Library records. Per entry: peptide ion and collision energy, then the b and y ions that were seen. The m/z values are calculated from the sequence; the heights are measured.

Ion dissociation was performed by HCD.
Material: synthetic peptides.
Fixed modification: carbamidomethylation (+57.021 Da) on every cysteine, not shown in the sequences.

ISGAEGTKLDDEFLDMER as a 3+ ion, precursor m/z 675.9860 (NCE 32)
175.119:23 (y1+)
201.123:37 (b2+)
258.145:11 (b3+)
304.162:5 (y2+)
329.182:8 (b4+)
332.160:2 (y5++)
435.202:43 (y3+)
544.267:4 (b11++)
550.229:46 (y4+)
616.294:2 (b7+)
663.313:36 (y5+)
705.832:16 (y11++)
744.389:8 (b8+)
756.356:8 (y12++)
784.867:26 (y13++)
810.381:24 (y6+)
849.388:20 (y14++)
857.473:1 (b9+)
884.907:11 (y15++)
913.417:65 (y16++)
939.424:26 (y7+)
956.933:100 (y17++)
972.500:2 (b10+)
1054.451:20 (y8+)
1087.527:3 (b11+)
1169.478:33 (y9+)
1216.569:5 (b12+)
1282.562:37 (y10+)
1363.638:2 (b13+)
1410.657:8 (y11+)
1511.705:2 (y12+)
1568.726:4 (y13+)

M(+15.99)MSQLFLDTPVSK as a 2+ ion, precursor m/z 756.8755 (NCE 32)
147.113:15 (y1+)
234.145:42 (y2+)
279.083:65 (b2+)
333.213:4 (y3+)
366.115:17 (b3+)
430.266:100 (y4+)
494.174:20 (b4+)
531.314:49 (y5+)
607.258:11 (b5+)
646.341:30 (y6+)
754.326:5 (b6+)
759.425:40 (y7+)
867.410:3 (b7+)
906.493:70 (y8+)
982.437:3 (b8+)
1019.577:38 (y9+)
1147.636:10 (y10+)
1234.668:57 (y11+)

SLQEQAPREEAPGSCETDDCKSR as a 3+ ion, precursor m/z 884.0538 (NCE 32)
175.119:10 (y1+)
201.123:39 (b2+)
262.151:6 (y2+)
329.182:29 (b3+)
458.225:10 (b4+)
550.277:53 (y4+)
665.304:43 (y5+)
706.282:100 (y12++)
780.331:31 (y6+)
881.378:43 (y7+)
997.421:67 (y17++)
1010.421:39 (y8+)
1032.939:75 (y18++)
1096.968:61 (y19++)
1161.490:84 (y20++)
1168.559:24 (b10+)
1170.451:16 (y9+)
1225.519:29 (y21++)
1239.596:69 (b11+)
1314.505:12 (y11+)
1411.558:16 (y12+)

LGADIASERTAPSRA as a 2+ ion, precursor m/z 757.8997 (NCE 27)
171.113:1 (b2+)
242.150:1 (b3+)
357.177:8 (b4+)
379.717:8 (y7++)
430.241:6 (y4+)
444.238:1 (y8++)
470.261:3 (b5+)
487.754:1 (y9++)
501.278:4 (y5+)
523.273:2 (y10++)
541.298:2 (b6+)
579.815:100 (y11++)
602.326:4 (y6+)
628.330:2 (b7+)
637.328:3 (y12++)
672.847:1 (y13++)
701.358:2 (y14++)
713.376:24 (b14++)
913.474:3 (b9+)
1014.521:2 (b10+)
1085.559:5 (b11+)

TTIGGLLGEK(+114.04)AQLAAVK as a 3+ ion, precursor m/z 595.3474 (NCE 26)
147.113:4 (y1+)
203.103:28 (b2+)
246.181:3 (y2+)
317.218:4 (y3+)
373.208:1 (b4+)
388.255:4 (y4+)
471.790:5 (y8++)
501.340:4 (y5+)
536.311:2 (y9++)
543.314:2 (b6+)
564.822:10 (y10++)
621.364:11 (y11++)
629.398:5 (y6+)
677.906:6 (y12++)
700.435:10 (y7+)
706.417:12 (y13++)
734.928:74 (y14++)
791.470:100 (y15++)
841.994:8 (y16++)
942.573:4 (y8+)
1071.616:2 (y9+)
1128.637:12 (y10+)
1241.721:2 (y11+)

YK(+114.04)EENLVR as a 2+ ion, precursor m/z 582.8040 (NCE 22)
175.119:16 (y1+)
274.187:10 (y2+)
387.271:5 (y3+)
406.208:40 (b2+)
501.272:24 (y7++)
535.251:11 (b3+)
630.357:19 (y5+)
664.294:5 (b4+)
759.400:100 (y6+)
778.337:2 (b5+)
891.421:6 (b6+)
990.489:13 (b7+)
1001.537:4 (y7+)

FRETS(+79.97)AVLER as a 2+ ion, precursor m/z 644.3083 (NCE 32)
175.119:100 (y1+)
304.177:19 (b2+)
417.246:37 (y3+)
433.219:11 (b3+)
516.314:11 (y4+)
534.267:9 (b4+)
587.351:49 (y5+)
754.349:10 (y6+)
871.371:16 (b7+)
984.455:9 (b8+)
1113.498:11 (b9+)